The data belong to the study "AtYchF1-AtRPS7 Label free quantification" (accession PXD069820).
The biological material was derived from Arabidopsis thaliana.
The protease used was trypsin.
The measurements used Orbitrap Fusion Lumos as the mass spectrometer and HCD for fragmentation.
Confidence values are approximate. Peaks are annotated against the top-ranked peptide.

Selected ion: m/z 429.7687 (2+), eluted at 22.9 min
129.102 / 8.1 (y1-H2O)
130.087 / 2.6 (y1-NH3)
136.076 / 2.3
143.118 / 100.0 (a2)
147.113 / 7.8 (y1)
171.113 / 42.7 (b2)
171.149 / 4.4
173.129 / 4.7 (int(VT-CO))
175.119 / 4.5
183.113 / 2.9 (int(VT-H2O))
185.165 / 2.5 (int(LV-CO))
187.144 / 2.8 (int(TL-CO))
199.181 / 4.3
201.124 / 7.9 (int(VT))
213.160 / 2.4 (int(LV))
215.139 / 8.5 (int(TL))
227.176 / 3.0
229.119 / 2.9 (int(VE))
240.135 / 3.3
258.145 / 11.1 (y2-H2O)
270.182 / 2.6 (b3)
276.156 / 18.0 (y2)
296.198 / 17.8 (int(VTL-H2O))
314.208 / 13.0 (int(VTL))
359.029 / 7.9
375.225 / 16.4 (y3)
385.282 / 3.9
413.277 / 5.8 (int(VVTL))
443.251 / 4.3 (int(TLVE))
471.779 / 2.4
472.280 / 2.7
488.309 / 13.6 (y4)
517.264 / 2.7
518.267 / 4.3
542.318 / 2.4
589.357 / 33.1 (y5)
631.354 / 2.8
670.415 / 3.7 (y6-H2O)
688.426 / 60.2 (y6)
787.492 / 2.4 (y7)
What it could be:
  AVVTLVEK: very strong
Formula: C39H71N9O12
Calculated monoisotopic mass: 857.5222 Da
Explained intensity: 89%